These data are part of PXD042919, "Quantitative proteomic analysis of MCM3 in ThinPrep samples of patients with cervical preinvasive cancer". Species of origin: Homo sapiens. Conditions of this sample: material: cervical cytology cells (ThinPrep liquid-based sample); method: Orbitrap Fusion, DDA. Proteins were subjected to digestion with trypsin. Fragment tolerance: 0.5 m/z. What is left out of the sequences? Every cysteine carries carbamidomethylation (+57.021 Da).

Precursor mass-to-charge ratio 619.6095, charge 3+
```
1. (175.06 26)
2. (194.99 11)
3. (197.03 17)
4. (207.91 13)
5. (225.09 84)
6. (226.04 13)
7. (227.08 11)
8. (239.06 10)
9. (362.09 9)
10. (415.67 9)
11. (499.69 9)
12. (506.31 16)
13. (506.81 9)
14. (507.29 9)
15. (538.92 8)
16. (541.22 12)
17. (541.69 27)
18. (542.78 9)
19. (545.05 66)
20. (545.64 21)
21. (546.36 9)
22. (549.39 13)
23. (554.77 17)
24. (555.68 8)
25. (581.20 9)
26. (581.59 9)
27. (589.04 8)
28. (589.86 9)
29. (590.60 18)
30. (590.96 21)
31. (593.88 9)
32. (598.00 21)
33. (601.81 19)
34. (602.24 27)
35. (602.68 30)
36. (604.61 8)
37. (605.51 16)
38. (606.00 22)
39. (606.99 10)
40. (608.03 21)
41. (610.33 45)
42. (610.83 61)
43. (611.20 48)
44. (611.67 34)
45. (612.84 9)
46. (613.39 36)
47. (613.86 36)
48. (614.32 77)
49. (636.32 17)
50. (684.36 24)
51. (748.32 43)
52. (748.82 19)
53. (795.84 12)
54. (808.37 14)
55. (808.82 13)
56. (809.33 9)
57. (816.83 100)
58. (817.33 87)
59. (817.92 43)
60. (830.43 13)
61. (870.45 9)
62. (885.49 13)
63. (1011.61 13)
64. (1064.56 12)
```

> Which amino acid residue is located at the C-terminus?
Residue: arginine (R).

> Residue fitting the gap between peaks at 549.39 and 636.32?
For a gap of 86.93, the match is serine (S), with residue mass 87.03.

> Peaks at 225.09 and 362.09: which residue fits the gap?
The two peaks differ by 137.00; this matches histidine (H), residue mass 137.06.

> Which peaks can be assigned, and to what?
175.06 is y1, 197.03 is a2, 225.09 is b2, 362.09 is b3, 415.67 is y8^2+, 545.05 is y15^3+, 549.39 is y5, 606.00 is b5, 606.99 is b5 M+1, 611.20 is b11^2+, 613.86 is precursor-18^3+, 636.32 is y6, 748.32 is y14^2+, 816.83 is y15^2+, 830.43 is y8, 885.49 is y16^2+

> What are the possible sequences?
{"SHHEDRAGHGHSAESSR": "near certain, 99%"}

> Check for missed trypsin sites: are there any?
The chain stayed uncut after R6, which makes 1.

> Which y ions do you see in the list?
y1, y5, y6, y8, y14, y15 and y16.

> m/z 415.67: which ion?
The ion at m/z 415.67 is y8^2+, corresponding to the last 8 residues (GHSAESSR), charge 2+.

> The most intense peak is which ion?
It is y15^2+ at m/z 816.83: the last 15 residues (HEDRAGHGHSAESSR), charge 2+.